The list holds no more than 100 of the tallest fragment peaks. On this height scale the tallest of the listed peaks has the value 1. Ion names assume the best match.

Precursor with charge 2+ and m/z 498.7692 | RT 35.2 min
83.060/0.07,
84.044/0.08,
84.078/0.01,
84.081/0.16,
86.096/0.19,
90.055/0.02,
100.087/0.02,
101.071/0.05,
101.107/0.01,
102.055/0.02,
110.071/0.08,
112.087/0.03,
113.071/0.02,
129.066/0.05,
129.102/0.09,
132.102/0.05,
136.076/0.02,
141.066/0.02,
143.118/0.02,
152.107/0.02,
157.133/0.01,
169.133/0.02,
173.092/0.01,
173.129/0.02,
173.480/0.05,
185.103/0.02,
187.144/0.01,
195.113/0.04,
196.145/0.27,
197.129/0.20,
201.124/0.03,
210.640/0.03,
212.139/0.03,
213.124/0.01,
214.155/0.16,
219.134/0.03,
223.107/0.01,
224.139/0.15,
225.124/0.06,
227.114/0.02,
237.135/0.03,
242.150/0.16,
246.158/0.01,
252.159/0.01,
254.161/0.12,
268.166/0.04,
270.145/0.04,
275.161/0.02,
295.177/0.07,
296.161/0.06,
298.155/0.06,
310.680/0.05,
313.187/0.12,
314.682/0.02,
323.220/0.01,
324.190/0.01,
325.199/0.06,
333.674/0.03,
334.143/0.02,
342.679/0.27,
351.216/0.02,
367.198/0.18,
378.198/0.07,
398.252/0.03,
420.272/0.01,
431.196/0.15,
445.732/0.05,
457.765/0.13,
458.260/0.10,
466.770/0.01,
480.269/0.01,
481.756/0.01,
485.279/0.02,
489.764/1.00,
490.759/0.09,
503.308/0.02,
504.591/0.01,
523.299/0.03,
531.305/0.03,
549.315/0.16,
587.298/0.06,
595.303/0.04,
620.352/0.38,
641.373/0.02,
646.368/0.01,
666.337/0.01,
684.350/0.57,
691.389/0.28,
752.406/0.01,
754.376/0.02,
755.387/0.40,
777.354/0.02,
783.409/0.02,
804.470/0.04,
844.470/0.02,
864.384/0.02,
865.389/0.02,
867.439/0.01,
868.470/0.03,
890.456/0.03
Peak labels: y1 +A = 90.055, y3 +PM[Oxidation] = 334.143, y4 +P = 431.196, y5 +R = 587.298, y6 +P = 684.350, y6^2 = 342.679, y7 +A = 755.387, y7^2 = 378.198, y8 +L = 868.470, b2 +QL = 242.150, b3 +A = 313.187, y2-CH4SO = 173.092, y3-CH4SO = 270.145, y4-CH4SO = 367.198, y5-CH4SO = 523.299, y6-CH4SO = 620.352, y6-CH4SO^2 = 310.680, y7-CH4SO = 691.389, y8-CH4SO = 804.470, b2-H2O = 224.139, b2-NH3 = 225.124, b3-H2O = 295.177, b3-NH3 = 296.161, b5-NH3 = 549.315, b5-NH3^2 = 275.161, b6-NH3 = 646.368, b8-NH3 = 890.456, b8-NH3^2 = 445.732, a1 = 101.071, a2 = 214.155, precursor-CH4SO^2 = 466.770, precursor-H2O^2 = 489.764, internal PP = 195.113, internal PR = 254.161, internal APR = 325.199, internal PRP = 351.216, internal PRPPM[Oxidation] = 595.303, immonium Q-NH3 = 84.044, immonium L/I = 86.096, immonium R-NH3 = 112.087
Candidate: QLAPRPPM[Oxidation]A
Confidence: 99%
Molecular formula: C43H73N13O12S
Share of listed intensity explained: 70%
Backbone bonds with an ion: 7 of 8
From protein: Melanoma-associated antigen D4 (MAGED4, Q96JG8)
Taxon: Homo sapiens
Measured neutral mass: 995.524 Da

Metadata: Organism: Homo sapiens. Sample conditions: run type: fraction series; strain: SK-N-MC expressing HLA-A*02:01; material: cells; health: Ewing sarcoma; treatment: interferon gamma; dose: 100 IU/mL; time: 24 h; extract: HLA class I peptides (bb7.2 immunoprecipitation); fraction: 4. Protease digestion: not performed. How were the spectra acquired? On Orbitrap Fusion, using HCD.